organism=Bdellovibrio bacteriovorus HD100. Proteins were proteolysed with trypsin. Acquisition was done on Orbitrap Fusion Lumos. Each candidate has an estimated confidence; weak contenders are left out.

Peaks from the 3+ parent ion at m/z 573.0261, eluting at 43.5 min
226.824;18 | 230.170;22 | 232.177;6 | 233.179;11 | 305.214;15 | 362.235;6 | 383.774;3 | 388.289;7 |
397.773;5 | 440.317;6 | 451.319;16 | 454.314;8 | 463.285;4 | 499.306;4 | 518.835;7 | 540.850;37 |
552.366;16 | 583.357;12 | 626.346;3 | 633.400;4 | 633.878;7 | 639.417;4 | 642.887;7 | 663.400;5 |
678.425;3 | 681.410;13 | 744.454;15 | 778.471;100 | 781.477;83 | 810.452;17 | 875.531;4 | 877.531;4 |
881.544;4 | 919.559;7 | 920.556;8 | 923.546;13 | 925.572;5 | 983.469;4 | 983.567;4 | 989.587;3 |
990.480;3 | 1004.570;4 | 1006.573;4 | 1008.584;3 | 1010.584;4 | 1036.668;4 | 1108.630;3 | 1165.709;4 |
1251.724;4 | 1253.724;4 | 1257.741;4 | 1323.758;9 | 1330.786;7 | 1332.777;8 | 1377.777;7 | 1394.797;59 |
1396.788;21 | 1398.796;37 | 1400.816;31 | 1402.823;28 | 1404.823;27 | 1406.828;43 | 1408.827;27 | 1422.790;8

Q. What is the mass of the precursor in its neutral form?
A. 1716.056 Da, the result of (m/z minus 1.00728) times 3.

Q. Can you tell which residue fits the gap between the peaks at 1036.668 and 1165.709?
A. The residue mass of glutamate (E) is 129.043, which matches the gap of 129.041.

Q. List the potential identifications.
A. (+304.21)-GK(+304.21)IEETK(+304.21) - very high, 99%

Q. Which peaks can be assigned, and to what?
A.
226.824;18 ? | 230.170;22 ? | 232.177;6 ? | 233.179;11 ? | 305.214;15 tag ion | 362.235;6 b1 | 383.774;3 ? | 388.289;7 ? |
397.773;5 b2^2 | 440.317;6 ? | 451.319;16 y1 | 454.314;8 b3^2 | 463.285;4 ? | 499.306;4 ? | 518.835;7 b4^2 | 540.850;37 ? |
552.366;16 y2 | 583.357;12 b5^2 | 626.346;3 ? | 633.400;4 ? | 633.878;7 b6^2 | 639.417;4 ? | 642.887;7 ? | 663.400;5 y3-H2O |
678.425;3 y6^2 | 681.410;13 y3 | 744.454;15 ? | 778.471;100 ? | 781.477;83 ? | 810.452;17 y4 | 875.531;4 ? | 877.531;4 ? |
881.544;4 ? | 919.559;7 ? | 920.556;8 ? | 923.546;13 y5 | 925.572;5 ? | 983.469;4 ? | 983.567;4 ? | 989.587;3 ? |
990.480;3 ? | 1004.570;4 ? | 1006.573;4 ? | 1008.584;3 ? | 1010.584;4 ? | 1036.668;4 b4 | 1108.630;3 ? | 1165.709;4 b5 |
1251.724;4 ? | 1253.724;4 ? | 1257.741;4 ? | 1323.758;9 ? | 1330.786;7 ? | 1332.777;8 ? | 1377.777;7 ? | 1394.797;59 ? |
1396.788;21 ? | 1398.796;37 ? | 1400.816;31 ? | 1402.823;28 ? | 1404.823;27 ? | 1406.828;43 ? | 1408.827;27 ? | 1422.790;8 ?

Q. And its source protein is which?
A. Uncharacterized protein (Bd2443, Q6MKF1), residues 107 to 113.